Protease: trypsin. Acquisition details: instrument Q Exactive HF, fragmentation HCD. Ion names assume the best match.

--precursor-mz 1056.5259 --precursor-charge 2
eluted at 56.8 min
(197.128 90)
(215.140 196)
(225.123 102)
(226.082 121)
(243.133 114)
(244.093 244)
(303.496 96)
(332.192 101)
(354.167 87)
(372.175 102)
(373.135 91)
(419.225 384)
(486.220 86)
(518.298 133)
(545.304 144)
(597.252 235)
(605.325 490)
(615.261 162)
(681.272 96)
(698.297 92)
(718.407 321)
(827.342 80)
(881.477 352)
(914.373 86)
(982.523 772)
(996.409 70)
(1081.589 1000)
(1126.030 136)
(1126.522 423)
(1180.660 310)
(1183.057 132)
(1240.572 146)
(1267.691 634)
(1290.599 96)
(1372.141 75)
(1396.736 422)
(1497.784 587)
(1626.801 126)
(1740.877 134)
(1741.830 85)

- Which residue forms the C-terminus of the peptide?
  K, lysine.

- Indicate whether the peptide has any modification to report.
  No, nothing to report.

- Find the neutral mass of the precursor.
  The neutral mass is 2111.037 Da, from (m/z − 1.00728) × 2.

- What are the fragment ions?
  215.140 → a2
225.123 → b2-H2O
226.082 → int(EN-H2O)
243.133 → b2
244.093 → int(EN)
332.192 → y3
354.167 → b3-H2O
372.175 → b3
373.135 → int(ENE)
419.225 → y4
486.220 → b4
518.298 → y5
597.252 → b5-H2O
605.325 → y6
615.261 → b5
698.297 → b6-H2O
718.407 → y7
827.342 → b7-H2O
881.477 → y8
914.373 → b8-H2O
982.523 → y9
1081.589 → y10
1180.660 → y11
1267.691 → y12
1396.736 → y13
1497.784 → y14
1626.801 → y15
1740.877 → y16

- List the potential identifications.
  ELENETESVVTYLSVSNAK
Reliability: near certain

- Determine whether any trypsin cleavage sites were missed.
  No.